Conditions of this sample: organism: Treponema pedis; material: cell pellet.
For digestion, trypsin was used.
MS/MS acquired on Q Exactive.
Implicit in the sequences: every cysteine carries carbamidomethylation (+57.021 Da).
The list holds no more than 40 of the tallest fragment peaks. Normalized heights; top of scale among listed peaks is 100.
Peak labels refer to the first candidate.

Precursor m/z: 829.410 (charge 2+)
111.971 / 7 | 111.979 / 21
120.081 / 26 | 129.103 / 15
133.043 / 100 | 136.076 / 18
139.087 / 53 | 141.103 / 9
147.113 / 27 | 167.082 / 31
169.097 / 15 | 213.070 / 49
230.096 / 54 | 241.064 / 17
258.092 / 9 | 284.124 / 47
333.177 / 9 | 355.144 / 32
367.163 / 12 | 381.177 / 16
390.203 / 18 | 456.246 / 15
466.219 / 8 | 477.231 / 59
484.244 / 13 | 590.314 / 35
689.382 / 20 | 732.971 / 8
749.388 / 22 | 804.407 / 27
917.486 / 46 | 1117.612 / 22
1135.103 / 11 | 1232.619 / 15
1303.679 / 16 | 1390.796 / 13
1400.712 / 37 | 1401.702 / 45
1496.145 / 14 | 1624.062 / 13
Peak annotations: a1+ = 133.043, y5+ = 477.231, a2+ = 230.096, internal PAD = 284.124, y9+ = 917.486, y14+ = 1400.712, y6+ = 590.314, b3+ = 355.144, y1+ = 147.113, y8+ = 804.407, y15++ = 749.388, y11+ = 1117.612, y7+ = 689.382, y4+ = 390.203, internal PPAD = 381.177, y13+ = 1303.679, y1-H2O+ = 129.103, internal PA = 169.097, y12+ = 1232.619, internal PA-CO = 141.103, y3+ = 333.177, b2+ = 258.092
Shortlist:
- CPPADTVIDVLSGGEK, 99%
Chemical formula: C70H116N18O26S; Monoisotopic mass: 1656.8029 Da; Share of listed intensity explained: 64%; Cleavages seen: 13 of 15; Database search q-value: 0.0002; Protein: Energy-dependent translational throttle protein EttA (ettA, S5ZVB3); Residues: 158-173